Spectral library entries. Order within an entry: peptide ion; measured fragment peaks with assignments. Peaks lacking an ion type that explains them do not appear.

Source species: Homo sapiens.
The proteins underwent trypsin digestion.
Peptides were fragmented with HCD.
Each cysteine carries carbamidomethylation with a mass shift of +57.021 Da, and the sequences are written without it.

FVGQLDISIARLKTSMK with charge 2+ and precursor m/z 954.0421
120.081 100 imm. F
129.102 30 y1-H2O
130.087 14 y1-NH3
147.113 26 y1
186.087 39 internal GQ
219.150 92 a2
247.143 60 b2
278.152 11 y2
285.156 11 internal VGQ
299.173 9 internal GQL
365.186 18 y3
414.197 12 internal GQLD
432.226 18 b4
466.234 39 y4
1134.667 30 y10
1247.755 30 y11
1362.785 32 y12
Confidence: very strong

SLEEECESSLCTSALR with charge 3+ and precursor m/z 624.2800
133.043 34 imm. C(cam)
158.092 6 y1-NH3
173.129 80 a2
175.119 32 y1
201.124 37 b2
241.082 9 internal EE-H2O
259.092 14 internal EE
262.085 9 internal CT
272.070 6 internal EC-H2O
288.204 10 y2
290.081 14 internal EC
330.166 8 b3
359.236 9 y3
370.124 7 internal EEE-H2O
377.113 5 internal CES
388.135 8 internal EEE
401.112 7 internal EEC-H2O
419.124 7 internal EEC
446.274 35 y4
459.208 6 b4
547.321 75 y5
588.253 7 b5
689.344 6 y6-H2O
707.352 100 y6
748.288 6 b6
820.434 23 y7
877.331 6 b7
907.465 17 y8
994.501 13 y9
Confidence: very strong

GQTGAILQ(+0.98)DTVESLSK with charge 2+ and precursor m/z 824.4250
129.066 6 internal GA
147.112 4 y1
159.076 8 internal TG
169.061 17 b2-NH3
186.087 39 b2
212.102 8 internal QT-H2O
230.113 30 internal QT
234.144 16 y2
242.150 4 internal GAI
269.124 5 b3-H2O
270.107 8 b3-NH3
287.134 20 b3
326.145 6 b4-H2O
343.197 18 internal TGAI
347.228 6 y3
397.182 20 b5-H2O
398.166 11 b5-NH3
415.193 22 b5
434.260 26 y4
500.283 8 a6
510.267 19 b6-H2O
511.253 16 b6-NH3
528.278 15 b6
563.303 20 y5
623.352 5 b7-H2O
624.340 5 b7-NH3
662.372 8 y6
763.418 15 y7
878.446 31 y8
989.485 7 y9-H2O
1007.488 59 y9
1102.564 5 y10-H2O
1120.573 100 y10
1233.657 44 y11
1304.693 10 y12
1361.718 25 y13
1462.765 18 y14
Confidence: very strong